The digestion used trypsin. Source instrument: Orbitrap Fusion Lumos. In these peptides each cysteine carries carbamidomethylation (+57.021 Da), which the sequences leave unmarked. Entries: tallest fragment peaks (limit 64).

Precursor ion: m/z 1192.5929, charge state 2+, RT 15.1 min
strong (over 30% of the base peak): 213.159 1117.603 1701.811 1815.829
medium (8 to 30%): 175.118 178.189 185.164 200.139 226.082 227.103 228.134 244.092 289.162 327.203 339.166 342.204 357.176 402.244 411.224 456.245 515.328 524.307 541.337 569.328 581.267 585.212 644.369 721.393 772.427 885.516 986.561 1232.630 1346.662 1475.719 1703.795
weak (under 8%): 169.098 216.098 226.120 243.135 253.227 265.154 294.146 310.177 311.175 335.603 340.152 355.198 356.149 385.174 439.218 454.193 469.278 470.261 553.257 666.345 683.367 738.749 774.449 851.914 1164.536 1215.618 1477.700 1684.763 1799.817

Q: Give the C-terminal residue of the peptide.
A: R, that is, arginine.

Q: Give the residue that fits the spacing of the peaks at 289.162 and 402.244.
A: Subtraction gives 113.082, which matches the residue mass of leucine or isoleucine (L/I) (113.084).

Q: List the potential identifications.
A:
- VLENINPEENDMTLQELLNR, secure

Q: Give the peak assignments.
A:
| m/z | ion |
|---|---|
| 175.118 | y1 |
| 289.162 | y2 |
| 402.244 | y3 |
| 515.328 | y4 |
| 644.369 | y5 |
| 772.427 | y6 |
| 885.516 | y7 |
| 986.561 | y8 |
| 1117.603 | y9 |
| 1232.630 | y10 |
| 1346.662 | y11 |
| 1475.719 | y12 |
| 1701.811 | y14 |
| 1815.829 | y15 |
| 213.159 | b2 |
| 342.204 | b3 |
| 456.245 | b4 |
| 569.328 | b5 |
| 683.367 | b6 |
| 1215.618 | y10-17 |
| 1684.763 | y14-17 |
| 439.218 | b4-17 |
| 666.345 | b6-17 |
| 185.164 | a2 |
| 541.337 | a5 |
| 200.139 | int NI-28 |
| 216.098 | int EN-28 |
| 226.082 | int EN-18 |
| 227.103 | int PE |
| 228.134 | int NI |
| 243.135 | int LE |
| 244.092 | int EN |
| 339.166 | int LEN-18 |
| 357.176 | int LEN |
| 470.261 | int LENI |
| 585.212 | int PEEND |

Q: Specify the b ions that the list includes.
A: b2, b3, b4, b5 and b6.

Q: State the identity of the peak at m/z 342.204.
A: The ion b3 accounts for m/z 342.204: the first 3 residues (VLE), charge 1+.